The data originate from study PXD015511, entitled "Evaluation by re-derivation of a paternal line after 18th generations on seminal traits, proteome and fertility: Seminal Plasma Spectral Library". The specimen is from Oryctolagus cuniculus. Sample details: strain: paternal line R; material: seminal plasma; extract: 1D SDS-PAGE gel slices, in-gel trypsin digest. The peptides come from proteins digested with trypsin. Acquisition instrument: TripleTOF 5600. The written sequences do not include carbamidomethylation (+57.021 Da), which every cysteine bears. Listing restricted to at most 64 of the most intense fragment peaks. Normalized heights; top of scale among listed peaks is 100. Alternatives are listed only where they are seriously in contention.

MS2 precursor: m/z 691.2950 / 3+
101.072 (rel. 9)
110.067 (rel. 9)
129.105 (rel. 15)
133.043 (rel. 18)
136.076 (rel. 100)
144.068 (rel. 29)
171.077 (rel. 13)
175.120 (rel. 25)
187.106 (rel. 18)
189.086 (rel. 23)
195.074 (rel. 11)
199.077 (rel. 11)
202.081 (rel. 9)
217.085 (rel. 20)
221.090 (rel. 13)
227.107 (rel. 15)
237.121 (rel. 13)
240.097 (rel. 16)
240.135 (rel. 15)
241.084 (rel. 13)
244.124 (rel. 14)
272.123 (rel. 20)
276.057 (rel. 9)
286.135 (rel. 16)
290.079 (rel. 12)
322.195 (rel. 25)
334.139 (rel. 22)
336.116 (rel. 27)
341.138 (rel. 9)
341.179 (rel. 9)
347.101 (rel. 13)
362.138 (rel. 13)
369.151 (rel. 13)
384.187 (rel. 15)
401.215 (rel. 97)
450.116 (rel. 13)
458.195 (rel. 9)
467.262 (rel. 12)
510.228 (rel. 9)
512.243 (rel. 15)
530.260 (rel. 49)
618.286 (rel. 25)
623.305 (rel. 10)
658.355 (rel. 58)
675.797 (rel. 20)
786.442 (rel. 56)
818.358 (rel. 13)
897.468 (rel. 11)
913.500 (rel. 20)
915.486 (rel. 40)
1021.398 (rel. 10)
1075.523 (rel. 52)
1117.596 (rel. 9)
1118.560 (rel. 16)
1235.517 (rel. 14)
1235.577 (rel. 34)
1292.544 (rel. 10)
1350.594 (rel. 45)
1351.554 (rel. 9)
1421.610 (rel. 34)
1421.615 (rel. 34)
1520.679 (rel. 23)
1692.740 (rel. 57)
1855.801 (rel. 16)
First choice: DTYGDVADCCEKKEPER
Confidence: 0.99
Molecular formula: C83H130N24O34S2 | Calculated monoisotopic mass: 2070.8623 Da | Matched intensity: 61% | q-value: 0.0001 | Protein's organism: Oryctolagus cuniculus | Precursor neutral mass: 2070.863 Da
Peak assignments:
- y1, 175.120
- y3, 401.215
- y4, 530.260
- y5, 658.355
- y6, 786.442
- y7, 915.486
- y8, 1075.523
- y9(2+), 618.286
- y10, 1350.594
- y10(2+), 675.797
- y11, 1421.615
- y12, 1520.679
- y13(2+), 818.358
- y14, 1692.740
- y15, 1855.801
- b2, 217.085
- y3-NH3, 384.187
- y4-H2O, 512.243
- y7-H2O, 897.468
- b3-H2O, 362.138
- a2, 189.086
- GDV internal, 272.123
- ADC internal, 347.101
- CCE internal, 450.116
- C(cam) immonium, 133.043
- Y immonium, 136.076